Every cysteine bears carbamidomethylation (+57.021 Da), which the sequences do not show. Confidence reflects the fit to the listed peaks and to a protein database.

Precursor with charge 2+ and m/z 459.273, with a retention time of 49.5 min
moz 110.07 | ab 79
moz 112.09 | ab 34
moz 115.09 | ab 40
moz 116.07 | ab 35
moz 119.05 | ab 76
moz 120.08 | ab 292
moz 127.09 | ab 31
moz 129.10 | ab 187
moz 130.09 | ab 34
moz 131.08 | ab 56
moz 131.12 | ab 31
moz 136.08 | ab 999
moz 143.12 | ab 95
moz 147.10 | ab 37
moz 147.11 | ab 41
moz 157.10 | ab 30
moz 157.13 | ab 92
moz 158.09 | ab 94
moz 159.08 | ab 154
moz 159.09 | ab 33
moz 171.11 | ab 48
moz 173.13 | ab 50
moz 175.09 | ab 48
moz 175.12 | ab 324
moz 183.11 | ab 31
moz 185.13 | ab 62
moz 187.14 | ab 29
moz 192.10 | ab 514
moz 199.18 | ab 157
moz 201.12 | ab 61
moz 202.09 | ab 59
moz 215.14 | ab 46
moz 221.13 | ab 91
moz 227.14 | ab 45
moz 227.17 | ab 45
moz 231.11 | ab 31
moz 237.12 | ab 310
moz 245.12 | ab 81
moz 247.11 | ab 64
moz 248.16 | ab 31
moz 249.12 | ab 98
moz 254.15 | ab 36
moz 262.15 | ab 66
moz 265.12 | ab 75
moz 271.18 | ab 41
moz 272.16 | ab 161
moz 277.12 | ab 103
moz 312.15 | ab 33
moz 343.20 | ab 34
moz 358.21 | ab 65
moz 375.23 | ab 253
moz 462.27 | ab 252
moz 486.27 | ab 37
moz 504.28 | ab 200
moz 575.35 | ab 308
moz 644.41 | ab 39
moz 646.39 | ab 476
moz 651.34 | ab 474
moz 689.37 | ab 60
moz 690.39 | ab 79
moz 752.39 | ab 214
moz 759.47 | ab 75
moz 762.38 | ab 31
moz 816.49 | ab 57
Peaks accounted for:
ion	m/z
y6	646.39
y1	175.12
y5	575.35
y3	375.23
y4	462.27
b3	272.16
b2	159.08
y1-NH3	158.09
y7	759.47
y3-NH3	358.21
y8	816.49
a2	131.08
y2-NH3	271.18
b3-H2O	254.15
b4	343.20
imm. R-NH3	112.09
Top hit: TGLALSSLR
Conf.: firm, 99%
Mods: none
Monoisotopic mass: 916.5342 Da
Source protein: Monocyte differentiation antigen CD14 (CD14, P08571)
Taxon: Homo sapiens

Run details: The study covers Mycobacterium tuberculosis and Homo sapiens. Sample conditions: extract: FASP tryptic digest. For digestion, trypsin was used. Which instrument and fragmentation? Q Exactive and HCD.